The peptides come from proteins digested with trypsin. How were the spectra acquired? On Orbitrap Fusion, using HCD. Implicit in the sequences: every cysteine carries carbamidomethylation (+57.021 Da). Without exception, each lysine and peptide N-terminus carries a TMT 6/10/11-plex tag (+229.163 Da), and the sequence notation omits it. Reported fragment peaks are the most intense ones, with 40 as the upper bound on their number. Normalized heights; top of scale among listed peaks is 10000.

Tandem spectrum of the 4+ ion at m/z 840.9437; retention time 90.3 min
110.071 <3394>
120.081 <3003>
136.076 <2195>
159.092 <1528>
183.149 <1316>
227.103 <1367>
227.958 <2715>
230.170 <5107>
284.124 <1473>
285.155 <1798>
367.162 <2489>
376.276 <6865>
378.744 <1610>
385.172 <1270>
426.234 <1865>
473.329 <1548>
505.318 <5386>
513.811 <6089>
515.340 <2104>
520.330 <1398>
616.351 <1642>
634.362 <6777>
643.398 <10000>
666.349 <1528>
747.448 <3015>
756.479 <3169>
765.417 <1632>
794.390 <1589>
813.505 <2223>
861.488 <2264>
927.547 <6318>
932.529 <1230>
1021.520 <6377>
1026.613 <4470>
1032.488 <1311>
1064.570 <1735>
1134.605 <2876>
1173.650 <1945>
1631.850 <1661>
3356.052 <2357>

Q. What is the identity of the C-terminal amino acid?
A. Residue: lysine (K).

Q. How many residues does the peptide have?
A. Residue count: 26.

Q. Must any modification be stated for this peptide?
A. Yes, it has oxidation on M9.

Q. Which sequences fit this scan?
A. ATLQIGNVM[+15.9949]PLSQMPEGTIICNLEEK
Confidence: 95%

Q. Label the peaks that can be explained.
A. 227.103 = int(PE) | 230.170 = intact tag | 284.124 = int(PEG) | 285.155 = int(IGN) | 376.276 = y1+ | 385.172 = int(PEGT) | 426.234 = int(PLSQ) | 505.318 = y2+ | 515.340 = b3+ | 616.351 = y3-H2O+ | 634.362 = y3+ | 643.398 = b4+ | 747.448 = y4+ | 756.479 = b5+ | 813.505 = b6+ | 861.488 = y5+ | 927.547 = b7+ | 1021.520 = y6+ | 1026.613 = b8+ | 1134.605 = y7+ | 1173.650 = b9+ | 1631.850 = y12+

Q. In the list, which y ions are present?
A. y1, y2, y3, y4, y5, y6, y7 and y12.

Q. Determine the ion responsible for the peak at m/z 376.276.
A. The peak at m/z 376.276 is assigned to y1+, which represents the last residue (K), charge 1+.